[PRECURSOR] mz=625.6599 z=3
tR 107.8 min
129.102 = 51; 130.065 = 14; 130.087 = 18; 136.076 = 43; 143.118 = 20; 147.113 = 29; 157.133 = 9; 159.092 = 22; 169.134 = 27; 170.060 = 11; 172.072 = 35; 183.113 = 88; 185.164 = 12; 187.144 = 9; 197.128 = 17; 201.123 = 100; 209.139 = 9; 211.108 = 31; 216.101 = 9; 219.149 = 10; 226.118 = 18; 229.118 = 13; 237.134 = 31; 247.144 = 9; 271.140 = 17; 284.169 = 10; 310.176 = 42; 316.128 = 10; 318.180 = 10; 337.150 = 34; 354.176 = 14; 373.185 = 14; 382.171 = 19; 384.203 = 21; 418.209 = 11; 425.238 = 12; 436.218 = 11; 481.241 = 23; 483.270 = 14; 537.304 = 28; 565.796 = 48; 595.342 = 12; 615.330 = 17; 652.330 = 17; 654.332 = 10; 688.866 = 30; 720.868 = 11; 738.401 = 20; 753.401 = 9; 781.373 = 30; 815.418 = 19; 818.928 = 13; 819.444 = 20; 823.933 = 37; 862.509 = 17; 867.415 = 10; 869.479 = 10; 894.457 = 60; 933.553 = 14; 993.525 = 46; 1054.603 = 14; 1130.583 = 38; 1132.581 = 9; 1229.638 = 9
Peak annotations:
mz,ion
129.102,y1-H2O
130.087,y1-NH3
136.076,imm(Y)
147.113,y1
172.072,internal-GN
201.123,a2
209.139,internal-VH-CO
211.108,b2-H2O
219.149,internal-VF-CO
229.118,b2
237.134,internal-VH
247.144,internal-VF
271.140,internal-VGN
310.176,y2
382.171,b4-H2O
384.203,internal-FVH
418.209,internal-GNVF
481.241,b5-H2O
483.270,internal-VFVH
537.304,y5
565.796,y10++
615.330,y11++
652.330,y6
688.866,y12++
738.401,y13++
781.373,y7
815.418,y15-NH3++
823.933,y15++
894.457,y8
993.525,y9
1130.583,y10
Top candidate: EVGNVFVHVLEDAGVYK
Confidence: almost certain, 99%
PTMs: none | Molecular formula: C86H131N21O26 | Theoretical neutral mass: 1873.9574 Da | Precursor mass error: +0.2 ppm | Share of listed intensity explained: 63% | Backbone bonds with an ion: 12 of 16 | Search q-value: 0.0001 | Measured neutral mass: 1873.958 Da | Order taken from the database: E1-V2, G3-N4, A13-V15

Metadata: The sample was digested using trypsin.